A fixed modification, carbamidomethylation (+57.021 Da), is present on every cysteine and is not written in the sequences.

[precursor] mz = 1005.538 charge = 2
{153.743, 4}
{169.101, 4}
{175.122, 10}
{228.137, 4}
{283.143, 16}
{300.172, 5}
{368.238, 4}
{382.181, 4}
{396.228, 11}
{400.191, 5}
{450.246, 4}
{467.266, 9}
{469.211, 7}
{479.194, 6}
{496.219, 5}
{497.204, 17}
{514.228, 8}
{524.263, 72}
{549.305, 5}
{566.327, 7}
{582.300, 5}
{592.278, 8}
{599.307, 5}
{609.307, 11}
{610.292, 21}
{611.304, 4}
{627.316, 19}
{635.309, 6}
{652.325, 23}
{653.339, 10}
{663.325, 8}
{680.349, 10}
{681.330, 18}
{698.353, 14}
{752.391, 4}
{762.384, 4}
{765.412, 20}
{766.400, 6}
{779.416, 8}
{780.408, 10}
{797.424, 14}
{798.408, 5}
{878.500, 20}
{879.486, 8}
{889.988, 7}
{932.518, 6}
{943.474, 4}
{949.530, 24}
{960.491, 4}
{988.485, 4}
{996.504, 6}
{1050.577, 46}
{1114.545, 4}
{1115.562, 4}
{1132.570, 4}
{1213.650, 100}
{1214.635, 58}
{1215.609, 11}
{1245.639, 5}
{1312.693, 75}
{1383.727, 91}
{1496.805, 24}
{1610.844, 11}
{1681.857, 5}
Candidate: SGSPANLAVYTALLQPHDR
Certainty: 0.99
Mods: none
Chemical formula: C88H140N26O28
Calculated mass: 2009.0330 Da
Cleavages seen: 13 of 18
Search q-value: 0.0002
Source protein: Serine hydroxymethyltransferase, mitochondrial (SHMT2, P34897)
Position in protein: 142-160
Taxon: Homo sapiens
Termini: one end was not made by the enzyme
Residues whose order the peaks leave open: S1-S3, P4-A5, P16-D18
Annotated peaks: internal PA 169.10, y1 175.12, internal NL 228.14, internal PAN 283.14, b5-H2O 382.18, internal PANL 396.23, b5 400.19, internal PANLA 467.27, b6-H2O 496.22, b6-NH3 497.20, b6 514.23, y4 524.26, b7-H2O 609.31, b7-NH3 610.29, b7 627.32, y5 652.33, b8-H2O 680.35, b8-NH3 681.33, b8 698.35, y6 765.41, b9-H2O 779.42, b9-NH3 780.41, b9 797.42, y7 878.50, y16 2+ 889.99, y8-NH3 932.52, b10-NH3 943.47, y8 949.53, b10 960.49, precursor-H2O 2+ 996.50, y9 1050.58, b12-H2O 1114.55, b12-NH3 1115.56, b12 1132.57, y10 1213.65, b13 1245.64, y11 1312.69, y12 1383.73, y13 1496.81, y14 1610.84

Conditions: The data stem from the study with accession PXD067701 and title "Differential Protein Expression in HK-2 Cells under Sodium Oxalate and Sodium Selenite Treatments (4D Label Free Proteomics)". This sample is of Homo sapiens origin. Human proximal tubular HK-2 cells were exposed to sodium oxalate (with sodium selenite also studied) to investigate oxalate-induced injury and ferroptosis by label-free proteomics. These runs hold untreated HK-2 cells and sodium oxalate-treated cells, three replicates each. Sample conditions: strain: HK-2; material: cells. The peptides come from proteins digested with trypsin. Precursors were fragmented using HCD; instrument: Q Exactive.